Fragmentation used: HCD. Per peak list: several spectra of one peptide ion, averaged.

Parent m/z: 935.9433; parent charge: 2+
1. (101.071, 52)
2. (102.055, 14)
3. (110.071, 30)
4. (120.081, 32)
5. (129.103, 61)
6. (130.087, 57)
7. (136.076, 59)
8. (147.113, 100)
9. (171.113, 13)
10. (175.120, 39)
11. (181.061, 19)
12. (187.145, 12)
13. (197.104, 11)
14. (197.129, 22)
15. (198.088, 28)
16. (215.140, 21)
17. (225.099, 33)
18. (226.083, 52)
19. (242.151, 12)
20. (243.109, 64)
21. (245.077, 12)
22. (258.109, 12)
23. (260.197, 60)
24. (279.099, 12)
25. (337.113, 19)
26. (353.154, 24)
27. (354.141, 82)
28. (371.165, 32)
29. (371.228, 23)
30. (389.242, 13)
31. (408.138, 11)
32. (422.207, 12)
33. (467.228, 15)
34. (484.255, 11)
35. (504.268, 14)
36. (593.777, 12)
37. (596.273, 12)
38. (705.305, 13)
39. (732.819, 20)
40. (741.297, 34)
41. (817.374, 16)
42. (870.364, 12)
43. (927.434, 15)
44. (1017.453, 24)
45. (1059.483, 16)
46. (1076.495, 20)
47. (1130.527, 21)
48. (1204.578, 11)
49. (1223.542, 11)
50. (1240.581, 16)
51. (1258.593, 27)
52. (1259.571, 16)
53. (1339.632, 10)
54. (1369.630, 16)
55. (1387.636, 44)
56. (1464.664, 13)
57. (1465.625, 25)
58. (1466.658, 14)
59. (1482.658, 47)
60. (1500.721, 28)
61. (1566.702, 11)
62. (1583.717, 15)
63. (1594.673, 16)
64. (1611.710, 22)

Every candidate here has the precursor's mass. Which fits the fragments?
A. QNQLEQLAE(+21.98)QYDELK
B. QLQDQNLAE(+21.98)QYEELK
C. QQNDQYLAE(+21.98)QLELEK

QNQLEQLAE(+21.98)QYDELK (A). Match counts for b and y ions: 16 for A, 7 for B and 5 for C.

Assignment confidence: 99%
Explained peaks: y(1) 147.113; y(2) 260.197; y(3) 389.242; y(4) 504.268; y(8) 1017.453; y(9) 1130.527; y(10) 1258.593; y(11) 1387.636; y(12) 1500.721; b(2) 243.109; b(3) 371.165; b(4) 484.255; b(9) 1076.495; b(10) 1204.578; b(12) 1482.658; b(13) 1611.710; y(1)-H2O 129.103; y(1)-NH3 130.087; y(3)-H2O 371.228; y(10)-H2O 1240.581; y(11)-H2O 1369.630; b(2)-H2O 225.099; b(2)-NH3 226.083; b(3)-H2O 353.154; b(3)-NH3 354.141; b(4)-NH3 467.228; b(5)-NH3 596.273; b(9)-NH3 1059.483; b(12)-H2O 1464.664; b(12)-NH3 1465.625; b(13)-NH3 1594.673; a(1) 101.071; a(13) 1583.717; p-NH3^2 927.434; internal QL 242.151; internal DE 245.077; internal EQ 258.109; internal YD 279.099; internal YDE 408.138; imm E 102.055; imm Y 136.076